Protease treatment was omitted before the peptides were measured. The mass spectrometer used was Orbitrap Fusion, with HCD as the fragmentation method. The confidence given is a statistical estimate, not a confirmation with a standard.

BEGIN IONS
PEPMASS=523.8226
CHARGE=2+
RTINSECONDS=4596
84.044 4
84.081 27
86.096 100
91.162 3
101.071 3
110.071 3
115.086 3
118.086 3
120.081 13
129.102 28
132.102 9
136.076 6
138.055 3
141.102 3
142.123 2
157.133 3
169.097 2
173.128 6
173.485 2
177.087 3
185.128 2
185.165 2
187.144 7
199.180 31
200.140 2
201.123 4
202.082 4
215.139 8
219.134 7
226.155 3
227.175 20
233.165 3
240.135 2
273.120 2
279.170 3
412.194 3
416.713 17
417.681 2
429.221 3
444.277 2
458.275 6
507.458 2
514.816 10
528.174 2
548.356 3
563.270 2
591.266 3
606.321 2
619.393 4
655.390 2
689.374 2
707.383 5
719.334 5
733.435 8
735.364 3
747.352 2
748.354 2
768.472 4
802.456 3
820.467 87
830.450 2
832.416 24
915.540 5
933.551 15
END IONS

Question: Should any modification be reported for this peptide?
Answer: No, nothing to report.

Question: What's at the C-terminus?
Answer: Residue: leucine or isoleucine (L/I).

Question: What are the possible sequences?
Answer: ILSNARLFL (confidence 99%)

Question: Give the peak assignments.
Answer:
m/z 86.10: immonium L/I
m/z 120.08: immonium F
m/z 132.10: y1
m/z 173.13: int. LS-CO
m/z 199.18: a2
m/z 201.12: int. LS
m/z 202.08: int. SN
m/z 227.18: b2
m/z 273.12: int. SNA
m/z 279.17: y2
m/z 429.22: int. SNAR
m/z 458.28: b8(2+)
m/z 514.82: p-H2O(2+)
m/z 548.36: y4
m/z 619.39: y5
m/z 655.39: b6
m/z 733.44: y6
m/z 768.47: b7
m/z 802.46: y7-H2O
m/z 820.47: y7
m/z 915.54: b8
m/z 933.55: y8

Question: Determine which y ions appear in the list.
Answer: y1, y2, y4, y5, y6, y7 and y8.

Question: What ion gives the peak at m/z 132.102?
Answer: Assignment for m/z 132.102: y1, i.e. the last residue (L), charge 1+.